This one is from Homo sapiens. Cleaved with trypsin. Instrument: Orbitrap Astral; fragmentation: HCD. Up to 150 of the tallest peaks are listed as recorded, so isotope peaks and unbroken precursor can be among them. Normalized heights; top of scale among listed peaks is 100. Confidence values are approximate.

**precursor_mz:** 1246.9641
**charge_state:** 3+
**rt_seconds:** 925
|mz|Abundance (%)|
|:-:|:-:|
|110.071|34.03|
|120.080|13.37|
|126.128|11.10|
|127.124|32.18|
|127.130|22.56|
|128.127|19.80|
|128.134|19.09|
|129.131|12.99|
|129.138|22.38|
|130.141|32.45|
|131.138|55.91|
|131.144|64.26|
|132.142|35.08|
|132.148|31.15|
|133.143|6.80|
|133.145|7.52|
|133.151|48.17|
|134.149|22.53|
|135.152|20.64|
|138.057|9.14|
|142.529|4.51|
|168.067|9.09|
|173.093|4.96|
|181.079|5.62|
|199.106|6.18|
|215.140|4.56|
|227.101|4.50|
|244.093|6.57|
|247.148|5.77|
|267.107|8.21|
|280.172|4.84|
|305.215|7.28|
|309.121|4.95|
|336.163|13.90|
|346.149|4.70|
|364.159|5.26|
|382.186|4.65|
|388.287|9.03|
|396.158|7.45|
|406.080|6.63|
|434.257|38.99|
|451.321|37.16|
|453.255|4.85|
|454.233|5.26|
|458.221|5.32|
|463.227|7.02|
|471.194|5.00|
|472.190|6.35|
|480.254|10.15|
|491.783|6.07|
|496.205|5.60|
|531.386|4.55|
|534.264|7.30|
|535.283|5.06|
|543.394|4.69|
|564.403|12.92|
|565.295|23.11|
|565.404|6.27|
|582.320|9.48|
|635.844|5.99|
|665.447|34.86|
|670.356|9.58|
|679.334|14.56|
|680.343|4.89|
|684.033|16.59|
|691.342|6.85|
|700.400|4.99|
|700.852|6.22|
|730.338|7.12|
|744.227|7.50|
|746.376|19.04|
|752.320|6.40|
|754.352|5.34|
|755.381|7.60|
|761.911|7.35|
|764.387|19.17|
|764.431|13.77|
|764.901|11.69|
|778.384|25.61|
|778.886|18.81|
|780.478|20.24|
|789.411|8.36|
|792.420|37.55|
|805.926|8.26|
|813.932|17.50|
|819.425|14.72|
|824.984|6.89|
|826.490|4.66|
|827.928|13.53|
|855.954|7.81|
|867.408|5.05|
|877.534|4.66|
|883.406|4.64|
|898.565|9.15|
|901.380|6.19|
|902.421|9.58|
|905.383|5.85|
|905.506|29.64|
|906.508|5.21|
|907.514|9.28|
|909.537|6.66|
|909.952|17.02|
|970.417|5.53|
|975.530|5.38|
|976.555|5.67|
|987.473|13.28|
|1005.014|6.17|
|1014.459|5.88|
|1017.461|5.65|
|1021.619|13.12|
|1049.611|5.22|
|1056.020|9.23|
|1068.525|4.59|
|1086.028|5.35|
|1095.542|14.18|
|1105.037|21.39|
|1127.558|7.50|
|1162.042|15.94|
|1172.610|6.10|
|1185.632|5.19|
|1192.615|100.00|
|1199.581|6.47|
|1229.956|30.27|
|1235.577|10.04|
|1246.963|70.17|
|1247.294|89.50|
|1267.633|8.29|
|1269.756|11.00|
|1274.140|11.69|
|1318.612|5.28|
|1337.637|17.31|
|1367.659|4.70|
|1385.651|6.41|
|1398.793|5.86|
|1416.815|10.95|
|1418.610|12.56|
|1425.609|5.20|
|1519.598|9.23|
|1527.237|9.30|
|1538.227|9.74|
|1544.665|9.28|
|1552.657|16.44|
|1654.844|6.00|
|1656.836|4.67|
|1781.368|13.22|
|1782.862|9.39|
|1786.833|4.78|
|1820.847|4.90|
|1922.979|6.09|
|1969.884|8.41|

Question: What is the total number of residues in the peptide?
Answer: The peptide is 26 residues long.

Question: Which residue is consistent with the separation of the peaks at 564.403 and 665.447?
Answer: The spacing comes out at 101.044. That corresponds to threonine (T), residue mass 101.048.

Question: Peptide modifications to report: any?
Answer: Yes, the peptide bears a TMTpro tag on the N-terminus and a TMTpro tag on K26.

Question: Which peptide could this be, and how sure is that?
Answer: [TMTpro]-EMNLIATDPEHVYQFDDFFTLQDTLK[TMTpro]
Estimated confidence: 0.99
Alternative assignments: -

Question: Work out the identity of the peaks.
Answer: 1192.62 b8; 1247.29 precursor^3+ isotope; 1246.96 precursor^3+; 131.14 reporter ion; 131.14 reporter ion; 133.15 reporter ion; 434.26 b1; 792.42 b4; 451.32 y1; 132.14 reporter ion; 665.45 y3; 110.07 Imm-H; 130.14 reporter ion; 127.12 reporter ion; 132.15 reporter ion; 905.51 b5; 778.38 b11^2+; 565.30 b2; 127.13 reporter ion; 134.15 reporter ion; 129.14 reporter ion; 135.15 reporter ion; 780.48 y4; 128.13 reporter ion; 128.13 reporter ion; 778.89 b11^2+ isotope; 1162.04 b17^2+; 819.43 b12-17^2+; 679.33 b3; 1095.54 b16-18^2+; 764.43 a4; 827.93 b12^2+; 120.08 Imm-F; 1021.62 y6; 129.13 reporter ion; 564.40 y2; 1274.14 y18^2+; 126.13 reporter ion; 1269.76 y8; 1416.82 y9; 1235.58 b18^2+; 267.11 EH internal; 133.15 reporter ion; 305.22 cleaved tag; 463.23 PEHV internal; 133.14 reporter ion; 244.09 QD internal; 565.40 y2 isotope; 199.11 PE-28 internal; 1654.84 b12; 1398.79 y9-18; 976.56 b6; 754.35 PEHVYQ internal; 458.22 TLQD internal; 364.16 PEH internal; 906.51 b5 isotope; 700.40 y9-17^2+; 173.09 AT internal; 680.34 b3 isotope; 346.15 PEH-18 internal; 215.14 TL internal; 227.10 PE internal